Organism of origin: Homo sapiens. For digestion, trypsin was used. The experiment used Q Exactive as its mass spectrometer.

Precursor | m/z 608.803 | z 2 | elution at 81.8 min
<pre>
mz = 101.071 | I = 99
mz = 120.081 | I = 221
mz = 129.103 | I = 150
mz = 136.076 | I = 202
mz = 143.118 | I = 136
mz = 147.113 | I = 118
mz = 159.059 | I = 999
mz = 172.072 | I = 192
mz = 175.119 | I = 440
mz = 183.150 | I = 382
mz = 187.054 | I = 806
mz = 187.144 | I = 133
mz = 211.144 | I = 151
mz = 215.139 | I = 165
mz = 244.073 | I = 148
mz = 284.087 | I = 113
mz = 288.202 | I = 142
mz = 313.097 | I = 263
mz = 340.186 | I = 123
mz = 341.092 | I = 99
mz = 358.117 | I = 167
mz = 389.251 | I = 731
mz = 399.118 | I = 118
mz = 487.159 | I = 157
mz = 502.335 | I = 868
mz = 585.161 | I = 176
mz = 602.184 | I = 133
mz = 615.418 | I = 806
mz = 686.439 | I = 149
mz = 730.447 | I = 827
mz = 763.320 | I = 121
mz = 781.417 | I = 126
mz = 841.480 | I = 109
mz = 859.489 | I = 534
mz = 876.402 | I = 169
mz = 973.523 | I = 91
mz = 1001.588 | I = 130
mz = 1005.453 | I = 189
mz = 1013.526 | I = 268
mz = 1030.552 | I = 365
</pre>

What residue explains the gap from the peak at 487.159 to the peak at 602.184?
Gap of 115.025 observed, consistent with residue mass 115.027 for aspartate (D).

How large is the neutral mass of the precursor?
It is 1215.591 Da, since (m/z − 1.00728) × 2 gives that value.

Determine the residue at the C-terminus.
R = arginine.

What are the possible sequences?
1) YYC(cam)DTIILR: strong, 90%

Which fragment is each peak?
175.12 y1, 288.20 y2, 615.42 y5, 730.45 y6, 487.16 b3, 602.18 b4, 136.08 imm Y

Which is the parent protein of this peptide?
RNA-binding protein 5 (RBM5, P52756), residues 228 to 236.

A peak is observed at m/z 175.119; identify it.
The ion observed at m/z 175.119 is y1. It represents the last residue (R), charge 1+.